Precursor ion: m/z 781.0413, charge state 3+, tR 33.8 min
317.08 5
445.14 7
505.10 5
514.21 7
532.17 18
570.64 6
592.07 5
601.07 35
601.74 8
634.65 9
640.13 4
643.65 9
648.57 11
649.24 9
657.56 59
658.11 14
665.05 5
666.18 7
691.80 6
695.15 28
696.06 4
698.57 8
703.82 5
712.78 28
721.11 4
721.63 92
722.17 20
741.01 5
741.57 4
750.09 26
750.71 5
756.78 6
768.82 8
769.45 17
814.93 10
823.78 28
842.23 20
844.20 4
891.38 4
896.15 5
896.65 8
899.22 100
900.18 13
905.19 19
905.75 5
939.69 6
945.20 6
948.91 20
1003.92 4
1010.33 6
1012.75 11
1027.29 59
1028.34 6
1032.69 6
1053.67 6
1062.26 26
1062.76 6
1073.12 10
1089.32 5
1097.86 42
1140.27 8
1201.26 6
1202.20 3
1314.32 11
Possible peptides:
1) IYEDHDATQQLQGFYSQVAK (good)
Mods: none
Chemical formula: C104H153N27O35
Precursor mass error: -0.1 ppm
Intensity explained: 81%
Cleavages seen: 15 of 19
What each peak is: 317.08 is y3, 445.14 is y4, 532.17 is y5, 570.64 is y10++, 592.07 is b10-H2O++, 601.07 is b10++, 634.65 is y11++, 648.57 is b11-H2O++, 657.56 is b11++, 658.11 is b5, 695.15 is y6, 696.06 is y6 isotope, 698.57 is y12++, 712.78 is b12-H2O++, 721.63 is b12++, 750.09 is b13++, 814.93 is b14-H2O++, 823.78 is b14++, 842.23 is y7, 844.20 is b7, 899.22 is y8, 900.18 is y8 isotope, 905.19 is b15++, 939.69 is b16-H2O++, 945.20 is b8, 948.91 is b16++, 1010.33 is y9-NH3, 1012.75 is b17++, 1027.29 is y9, 1028.34 is y9 isotope, 1032.69 is y18++, 1062.26 is b18++, 1073.12 is b9, 1097.86 is b19++, 1140.27 is y10, 1201.26 is b10, 1202.20 is b10 isotope, 1314.32 is b11

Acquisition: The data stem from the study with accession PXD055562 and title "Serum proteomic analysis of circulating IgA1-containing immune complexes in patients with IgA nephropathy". Organism(s): Homo sapiens. Digestion of the proteins employed trypsin. Data acquired on LTQ Orbitrap Velos. Expect fragment mass errors of up to 0.5 m/z.